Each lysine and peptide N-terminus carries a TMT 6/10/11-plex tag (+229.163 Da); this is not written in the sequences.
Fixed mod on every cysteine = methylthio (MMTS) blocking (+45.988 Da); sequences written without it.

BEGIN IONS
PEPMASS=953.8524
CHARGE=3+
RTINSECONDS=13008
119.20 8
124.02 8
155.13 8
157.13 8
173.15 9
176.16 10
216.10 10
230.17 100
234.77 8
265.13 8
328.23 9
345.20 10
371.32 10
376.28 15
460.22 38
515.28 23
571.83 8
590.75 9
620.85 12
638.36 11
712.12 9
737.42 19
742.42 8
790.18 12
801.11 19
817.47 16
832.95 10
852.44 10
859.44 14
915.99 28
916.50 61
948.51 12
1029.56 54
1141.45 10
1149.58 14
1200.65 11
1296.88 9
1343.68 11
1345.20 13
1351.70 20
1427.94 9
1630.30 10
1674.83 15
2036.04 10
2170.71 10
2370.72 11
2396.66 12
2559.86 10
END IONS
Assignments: 376.28 [y(1) +K], 638.36 [y(3) +LC], 737.42 [y(4) +V], 852.44 [y(5) +D], 1149.58 [y(8) +PEA], 859.44 [y(13)(2+)], 915.99 [y(14)(2+) +L], 1200.65 [y(17)(2+) +KPD], 345.20 [b(1) +D], 460.22 [b(2) +D], 817.47 [b(3) +K], 1029.56 [b(5) +PD], 515.28 [b(5)(2+)], 571.83 [b(6)(2+) +L], 742.42 [b(9)(2+) +PPF], 230.17 [cleaved tag], 916.50 [y(14)(2+) isotope]
Sequences that fit: {"DDKPDLPPFARPEADVLCK": "99%"}
Mods: only the fixed ones | Monoisotopic mass: 2858.5279 Da | Matched intensity: 57% | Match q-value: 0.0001 | Taxon: Oryctolagus cuniculus

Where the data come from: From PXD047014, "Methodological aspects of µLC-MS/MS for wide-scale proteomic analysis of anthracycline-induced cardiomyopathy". This sample is of Oryctolagus cuniculus origin. The sample: strain: New Zealand White; material: left ventricular myocardium; tmt channels: daunorubicin-treated and saline control, 3 animals each. Protein cleavage by trypsin. Instrument: Q Exactive, HCD.